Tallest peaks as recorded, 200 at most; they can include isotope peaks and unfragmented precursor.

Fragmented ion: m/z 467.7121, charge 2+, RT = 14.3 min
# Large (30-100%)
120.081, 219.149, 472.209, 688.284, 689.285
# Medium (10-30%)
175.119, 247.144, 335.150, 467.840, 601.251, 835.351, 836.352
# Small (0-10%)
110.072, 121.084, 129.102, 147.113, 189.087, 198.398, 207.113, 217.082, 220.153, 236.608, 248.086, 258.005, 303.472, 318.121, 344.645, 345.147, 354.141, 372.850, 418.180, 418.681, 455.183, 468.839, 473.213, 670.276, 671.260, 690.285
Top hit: VFSEHC[+57.0215]R
Est. probability: 0.99
Modified residues: carbamidomethylation on C6 | Precursor error: -3.2 ppm | Explained intensity: 90% | Bond coverage: 6 of 6 | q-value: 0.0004 | Taxon: Homo sapiens | Measured neutral mass: 933.410 Da
Identified fragments:
mz,ion
688.284,y5+
120.081,F immonium
219.149,a2+
472.209,y3+
689.285,y5+ isotope
835.351,y6+
175.119,y1+
601.251,y4+
836.352,y6+ isotope
247.144,b2+
335.150,y2+
418.180,y6++
344.645,y5++
110.072,H immonium
455.183,y3-NH3+
671.260,y5-NH3+
473.213,y3+ isotope
220.153,a2+ isotope
121.084,F immonium isotope
318.121,y2-NH3+
690.285,y5+ 2nd isotope
345.147,y5++ isotope
670.276,y5-H2O+
354.141,int(SEH)
418.681,y6++ isotope
189.087,int(SE-CO)
217.082,int(SE)

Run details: The sample comes from Homo sapiens. Sample conditions: material: sputum. The sample was digested using trypsin. Analysis was carried out on Q Exactive HF.